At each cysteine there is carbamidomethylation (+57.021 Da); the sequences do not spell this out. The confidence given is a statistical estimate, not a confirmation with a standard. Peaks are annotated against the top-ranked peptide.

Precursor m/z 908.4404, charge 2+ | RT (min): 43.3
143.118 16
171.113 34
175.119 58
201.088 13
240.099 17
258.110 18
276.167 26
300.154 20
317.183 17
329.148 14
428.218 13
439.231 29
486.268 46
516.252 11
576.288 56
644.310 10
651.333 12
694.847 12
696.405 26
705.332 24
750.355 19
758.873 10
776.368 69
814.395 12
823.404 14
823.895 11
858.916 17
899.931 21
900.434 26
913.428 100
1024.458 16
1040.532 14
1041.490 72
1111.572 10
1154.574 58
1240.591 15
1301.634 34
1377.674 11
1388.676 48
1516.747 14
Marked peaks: 143.118 (a2) | 171.113 (b2) | 175.119 (y1) | 201.088 (internal AE) | 240.099 (internal EQ-H2O) | 258.110 (internal EQ) | 276.167 (y2) | 300.154 (b3) | 329.148 (internal AEQ) | 428.218 (b4) | 439.231 (y3) | 576.288 (y4) | 644.310 (b6-H2O) | 651.333 (y10++) | 694.847 (y11++) | 705.332 (y5) | 750.355 (y12-NH3++) | 758.873 (y12++) | 776.368 (y6) | 814.395 (y13-H2O++) | 823.404 (y13++) | 858.916 (y14++) | 899.931 (prec-NH3++) | 900.434 (prec-NH3++ M+1) | 913.428 (y7) | 1024.458 (y8-NH3) | 1040.532 (b9) | 1041.490 (y8) | 1111.572 (b10) | 1154.574 (y9) | 1240.591 (b11) | 1301.634 (y10) | 1377.674 (b12) | 1388.676 (y11) | 1516.747 (y12)
Likeliest peptide: VAEQSFLQHAEHYTR 0.99
Monoisotopic mass: 1814.8700 Da | Matched intensity: 90% | Species: Paracoccus denitrificans | Neutral mass: 1814.866 Da

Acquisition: The sample originates from Paracoccus denitrificans PD1222. Sample details: strain: PD1222; material: cells; time: mid-exponential phase; extract: SDS lysate, tryptic peptides (SP3). Protein cleavage by trypsin. Run on Q Exactive.